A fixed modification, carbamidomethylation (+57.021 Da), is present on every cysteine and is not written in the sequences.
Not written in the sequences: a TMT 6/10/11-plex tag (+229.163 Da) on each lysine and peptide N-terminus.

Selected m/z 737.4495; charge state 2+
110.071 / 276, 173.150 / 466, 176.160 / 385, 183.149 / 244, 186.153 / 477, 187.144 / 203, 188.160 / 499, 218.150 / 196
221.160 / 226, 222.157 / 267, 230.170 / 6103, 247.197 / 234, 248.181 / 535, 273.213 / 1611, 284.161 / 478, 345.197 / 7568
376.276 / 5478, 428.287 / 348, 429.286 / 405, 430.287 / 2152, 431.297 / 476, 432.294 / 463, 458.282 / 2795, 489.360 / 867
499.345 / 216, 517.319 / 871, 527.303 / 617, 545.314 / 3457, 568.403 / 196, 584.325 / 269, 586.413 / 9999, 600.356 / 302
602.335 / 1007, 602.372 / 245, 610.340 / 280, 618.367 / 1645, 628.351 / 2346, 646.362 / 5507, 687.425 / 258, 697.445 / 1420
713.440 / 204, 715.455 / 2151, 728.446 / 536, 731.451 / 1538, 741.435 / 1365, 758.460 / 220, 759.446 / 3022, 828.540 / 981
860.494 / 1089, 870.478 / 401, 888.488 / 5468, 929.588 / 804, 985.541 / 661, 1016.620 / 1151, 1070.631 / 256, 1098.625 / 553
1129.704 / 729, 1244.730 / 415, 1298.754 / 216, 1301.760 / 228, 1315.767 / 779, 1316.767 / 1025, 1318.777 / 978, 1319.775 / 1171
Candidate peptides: {"DLSTIEPLK": "tentative, 60%", "DISTLEPLK": "speculative, 35%"}
Mass alone cannot separate the I and L versions.
Observed mass: 1472.884 Da
Labelled peaks, assuming the first: 230.170 = cleaved tag, 345.197 = b1, 376.276 = y1, 430.287 = a2, 458.282 = b2, 489.360 = y2, 517.319 = a3, 527.303 = b3-H2O, 545.314 = b3, 568.403 = y3-H2O, 586.413 = y3, 618.367 = a4, 628.351 = b4-H2O, 646.362 = b4, 697.445 = y4-H2O, 715.455 = y4, 728.446 = parent-H2O(2+), 731.451 = a5, 741.435 = b5-H2O, 759.446 = b5, 828.540 = y5, 860.494 = a6, 870.478 = b6-H2O, 888.488 = b6, 929.588 = y6, 985.541 = b7, 1016.620 = y7, 1070.631 = a8, 1098.625 = b8, 1129.704 = y8

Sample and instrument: The sample was taken from Mus musculus. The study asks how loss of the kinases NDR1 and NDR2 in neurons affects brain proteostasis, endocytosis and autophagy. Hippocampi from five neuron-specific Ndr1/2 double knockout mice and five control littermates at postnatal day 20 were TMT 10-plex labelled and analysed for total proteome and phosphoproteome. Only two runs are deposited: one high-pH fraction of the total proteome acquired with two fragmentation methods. The sample: strain: C57BL/6J background; material: hippocampus; time: postnatal day 20; extract: total proteome (phospho-enrichment flow-through), high-pH reversed-phase fraction; tmt mix: 5 control and 5 Ndr1/2 double knockout hippocampi; fraction: high-pH fraction 4. The digestion used trypsin. Instrument = Orbitrap Eclipse; fragmentation = HCD.